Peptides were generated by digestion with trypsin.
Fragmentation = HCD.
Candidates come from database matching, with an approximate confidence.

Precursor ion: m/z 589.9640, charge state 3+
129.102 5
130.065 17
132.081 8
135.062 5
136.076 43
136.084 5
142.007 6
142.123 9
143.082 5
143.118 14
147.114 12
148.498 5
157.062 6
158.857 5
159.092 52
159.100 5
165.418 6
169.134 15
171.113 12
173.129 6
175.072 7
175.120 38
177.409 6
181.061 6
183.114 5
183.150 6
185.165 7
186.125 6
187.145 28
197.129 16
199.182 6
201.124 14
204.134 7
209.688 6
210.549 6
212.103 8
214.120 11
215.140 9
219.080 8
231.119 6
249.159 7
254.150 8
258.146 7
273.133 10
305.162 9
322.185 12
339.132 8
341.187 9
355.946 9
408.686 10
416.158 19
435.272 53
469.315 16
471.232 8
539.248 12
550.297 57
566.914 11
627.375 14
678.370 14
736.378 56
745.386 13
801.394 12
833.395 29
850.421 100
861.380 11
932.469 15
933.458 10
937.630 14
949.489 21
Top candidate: LTESGLSMVNWDLFR 99%
PTMs: none; Chemical formula: C79H122N20O24S; Calculated monoisotopic mass: 1766.8662 Da; Precursor error: +2.3 ppm; Share of listed intensity explained: 59%; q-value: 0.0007; Neutral mass: 1766.870 Da; Stretches of unproven order: L1-T2, E3-M8
Peak labels: 143.118: internal-GL-CO, 159.092: imm W, 171.113: internal-GL, 173.129: internal-LS-CO, 175.120: y1, 183.114: internal-LS-H2O, 186.125: internal-VN-CO, 187.145: a2, 197.129: b2-H2O, 201.124: internal-LS, 214.120: internal-VN, 215.140: b2, 219.080: internal-SM, 231.119: internal-MV, 258.146: internal-SGL, 305.162: y2-NH3, 322.185: y2, 416.158: internal-NWD, 435.272: y3, 550.297: y4, 736.378: y5, 833.395: y6-NH3, 850.421: y6, 932.469: y7-NH3, 949.489: y7